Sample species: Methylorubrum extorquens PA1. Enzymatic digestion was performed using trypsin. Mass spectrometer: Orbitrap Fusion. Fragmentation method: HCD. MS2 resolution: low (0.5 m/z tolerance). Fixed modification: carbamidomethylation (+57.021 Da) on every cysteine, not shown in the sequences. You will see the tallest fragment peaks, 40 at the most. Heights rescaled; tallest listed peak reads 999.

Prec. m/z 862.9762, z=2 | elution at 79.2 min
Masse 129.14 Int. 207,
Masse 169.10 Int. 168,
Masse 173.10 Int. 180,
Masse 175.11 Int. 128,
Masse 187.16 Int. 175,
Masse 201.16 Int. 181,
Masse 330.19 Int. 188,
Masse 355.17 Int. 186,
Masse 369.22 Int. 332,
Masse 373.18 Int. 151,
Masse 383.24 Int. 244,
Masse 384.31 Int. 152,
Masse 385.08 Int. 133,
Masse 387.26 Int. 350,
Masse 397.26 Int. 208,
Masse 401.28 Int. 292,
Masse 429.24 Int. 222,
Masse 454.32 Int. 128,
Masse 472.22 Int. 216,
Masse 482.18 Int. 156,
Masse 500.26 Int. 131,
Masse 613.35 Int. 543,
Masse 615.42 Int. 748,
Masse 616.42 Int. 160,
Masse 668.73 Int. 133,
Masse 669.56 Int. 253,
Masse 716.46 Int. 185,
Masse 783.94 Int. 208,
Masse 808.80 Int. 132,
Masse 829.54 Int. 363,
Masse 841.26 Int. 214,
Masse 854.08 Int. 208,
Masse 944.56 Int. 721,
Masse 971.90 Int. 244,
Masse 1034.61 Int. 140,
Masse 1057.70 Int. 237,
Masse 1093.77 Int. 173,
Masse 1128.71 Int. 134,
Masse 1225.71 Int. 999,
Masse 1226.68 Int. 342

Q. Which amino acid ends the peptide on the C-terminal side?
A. R, that is, arginine.

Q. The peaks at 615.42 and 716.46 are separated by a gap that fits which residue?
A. Taking the difference yields 101.04, in agreement with threonine (T), residue mass 101.05.

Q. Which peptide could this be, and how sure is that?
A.
1. VTLDAPAIDLTPTIER | 99%

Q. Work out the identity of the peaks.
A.
m/z 173.10: a2
m/z 175.11: y1
m/z 201.16: b2
m/z 401.28: a4
m/z 429.24: b4
m/z 482.18: b5-H2O
m/z 500.26: b5
m/z 613.35: y11++
m/z 615.42: y5
m/z 616.42: y5 isotope
m/z 716.46: y6
m/z 829.54: y7
m/z 854.08: p-H2O++
m/z 944.56: y8
m/z 1057.70: y9
m/z 1128.71: y10
m/z 1225.71: y11
m/z 1226.68: y11 isotope

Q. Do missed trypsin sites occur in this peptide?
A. Zero.

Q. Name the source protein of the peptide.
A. Diguanylate cyclase (GGDEF domain)/phosphodiesterase (EAL domain) with PAS/PAC and GAF sensor domains (TK0001_3898, A0A2N9ATH2), residues 146 to 161 (other genes whose proteins hold it: 1).

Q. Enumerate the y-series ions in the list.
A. y1, y5, y6, y7, y8, y9, y10 and y11.